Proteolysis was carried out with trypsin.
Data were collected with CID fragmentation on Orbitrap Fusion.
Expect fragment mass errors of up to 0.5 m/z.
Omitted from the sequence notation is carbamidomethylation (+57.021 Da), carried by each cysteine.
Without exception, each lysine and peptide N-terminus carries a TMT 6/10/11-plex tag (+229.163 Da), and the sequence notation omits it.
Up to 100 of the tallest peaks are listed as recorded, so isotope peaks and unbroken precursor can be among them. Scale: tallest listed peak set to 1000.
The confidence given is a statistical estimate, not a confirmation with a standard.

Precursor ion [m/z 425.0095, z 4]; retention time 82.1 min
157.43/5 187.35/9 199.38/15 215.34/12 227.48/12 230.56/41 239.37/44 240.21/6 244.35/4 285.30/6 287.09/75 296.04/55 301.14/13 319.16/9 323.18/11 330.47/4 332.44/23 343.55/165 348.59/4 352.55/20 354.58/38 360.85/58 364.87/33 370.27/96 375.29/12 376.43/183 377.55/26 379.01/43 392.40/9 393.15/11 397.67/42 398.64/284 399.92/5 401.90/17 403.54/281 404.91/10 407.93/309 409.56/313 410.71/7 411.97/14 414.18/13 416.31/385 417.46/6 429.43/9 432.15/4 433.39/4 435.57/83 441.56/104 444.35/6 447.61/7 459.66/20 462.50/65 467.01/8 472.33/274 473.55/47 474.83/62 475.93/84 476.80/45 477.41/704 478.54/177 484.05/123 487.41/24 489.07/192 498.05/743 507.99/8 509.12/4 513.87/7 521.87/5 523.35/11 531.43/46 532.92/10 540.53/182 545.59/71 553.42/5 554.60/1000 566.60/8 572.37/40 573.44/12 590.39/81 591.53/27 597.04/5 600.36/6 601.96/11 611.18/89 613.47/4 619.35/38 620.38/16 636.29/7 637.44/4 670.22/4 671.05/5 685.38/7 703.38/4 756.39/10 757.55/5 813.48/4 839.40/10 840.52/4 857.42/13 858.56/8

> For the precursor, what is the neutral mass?
(m/z − 1.00728) × 4 = 1696.009 Da.

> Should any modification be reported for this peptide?
No, none to report.

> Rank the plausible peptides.
* LEFHTHILTK [0.99]

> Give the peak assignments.
376.43: y1 +K
477.41: y2 +T
239.37: y2++
590.39: y3 +L
352.55: y4++ +I
409.56: y8+++
472.33: b2 +LE
619.35: b3 +F
379.01: b4++ +H
498.05: b6++ +TH
554.60: b7++ +I
370.27: b7+++
611.18: b8++ +L
407.93: b8+++
441.56: b9+++ +T
572.37: y3-H2O
462.50: y6-H2O++
489.07: b6-H2O++
343.55: b1 or y4-H2O++
377.55: y1 isotope
478.54: y2 isotope
573.44: y3-H2O isotope
620.38: b3 isotope

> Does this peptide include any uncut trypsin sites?
No.

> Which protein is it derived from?
Phosphatidylethanolamine N-methyltransferase (PAPYR_8872, A0ABQ8UDT8), residues 66 to 75.

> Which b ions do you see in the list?
b2, b3, b4, b6, b7, b8 and b9.